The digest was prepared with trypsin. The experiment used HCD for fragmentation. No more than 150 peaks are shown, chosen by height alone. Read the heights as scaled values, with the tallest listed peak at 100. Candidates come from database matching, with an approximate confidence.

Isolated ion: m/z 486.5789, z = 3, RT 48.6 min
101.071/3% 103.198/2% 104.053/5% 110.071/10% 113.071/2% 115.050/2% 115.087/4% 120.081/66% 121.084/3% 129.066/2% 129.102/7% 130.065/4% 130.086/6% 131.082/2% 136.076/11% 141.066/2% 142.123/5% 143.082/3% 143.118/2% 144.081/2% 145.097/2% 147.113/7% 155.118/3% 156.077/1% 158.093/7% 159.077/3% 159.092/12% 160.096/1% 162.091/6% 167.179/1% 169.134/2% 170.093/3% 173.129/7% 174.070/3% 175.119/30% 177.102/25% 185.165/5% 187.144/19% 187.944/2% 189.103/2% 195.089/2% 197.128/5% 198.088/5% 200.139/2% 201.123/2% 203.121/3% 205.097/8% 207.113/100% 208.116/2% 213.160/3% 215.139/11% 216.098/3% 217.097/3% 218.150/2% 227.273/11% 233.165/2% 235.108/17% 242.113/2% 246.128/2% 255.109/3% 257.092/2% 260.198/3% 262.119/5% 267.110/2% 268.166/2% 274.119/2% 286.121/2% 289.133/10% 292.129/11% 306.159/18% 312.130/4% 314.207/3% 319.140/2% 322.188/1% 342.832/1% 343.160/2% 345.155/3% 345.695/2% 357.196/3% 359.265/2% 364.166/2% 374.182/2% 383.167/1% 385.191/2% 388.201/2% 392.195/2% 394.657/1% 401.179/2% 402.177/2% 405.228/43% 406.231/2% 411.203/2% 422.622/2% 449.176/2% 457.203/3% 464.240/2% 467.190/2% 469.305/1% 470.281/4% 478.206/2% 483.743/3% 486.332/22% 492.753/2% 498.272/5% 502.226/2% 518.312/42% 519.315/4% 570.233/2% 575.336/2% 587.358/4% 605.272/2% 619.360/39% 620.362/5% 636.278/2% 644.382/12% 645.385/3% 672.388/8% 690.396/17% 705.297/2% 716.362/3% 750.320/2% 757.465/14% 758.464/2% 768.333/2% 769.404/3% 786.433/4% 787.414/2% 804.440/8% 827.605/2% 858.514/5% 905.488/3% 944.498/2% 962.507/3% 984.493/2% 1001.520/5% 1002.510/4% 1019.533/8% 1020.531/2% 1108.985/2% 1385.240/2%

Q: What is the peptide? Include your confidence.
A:
  SFGFGGTNATLVMR [high]

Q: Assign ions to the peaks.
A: a2 at 207.113; immonium F at 120.081; y3 at 405.228; y4 at 518.312; y5 at 619.360; y1 at 175.119; internal-FG-28 at 177.102; internal-TL-28 at 187.144; y2 at 306.159; b2 at 235.108; y6 at 690.396; internal-TL at 215.139; b3 at 292.129; y2-17 at 289.133; y6-18 at 672.388; y10 at 1019.533; y7 at 804.440; internal-FG at 205.097; y1-17 at 158.093; immonium M at 104.053; internal-TL-18 at 197.128; internal-GFG at 262.119; y10-18 at 1001.520; y5 13C at 620.362; internal-TN-18 at 198.088; internal-LV-28 at 185.165; y7-18 at 786.433; y10-17 at 1002.510; y4 13C at 519.315; internal-TN at 216.098; internal-TLV at 314.207; internal-GT at 159.077; b2-18 at 217.097; y9 at 962.507; y8 at 905.488; internal-LV at 213.160; y3^2 at 203.121; immonium F 13C at 121.084; b7-18 at 636.278; a2 13C at 208.116; internal-GFGG at 319.140; b8 at 768.333; internal-GT-18 at 141.066; internal-GT-28 at 131.082; b8-18 at 750.320; y7-17 at 787.414; b3-18 at 274.119; y9-18 at 944.498; internal-GG at 115.050; y10 13C at 1020.531; y3-17 at 388.201; b5-18 at 478.206; y3 13C at 406.231

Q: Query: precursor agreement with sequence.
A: Since the calculated m/z is 486.5784, the error works out to +1.1 ppm.

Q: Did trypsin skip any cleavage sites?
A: None present.

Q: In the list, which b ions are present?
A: b2, b3 and b8.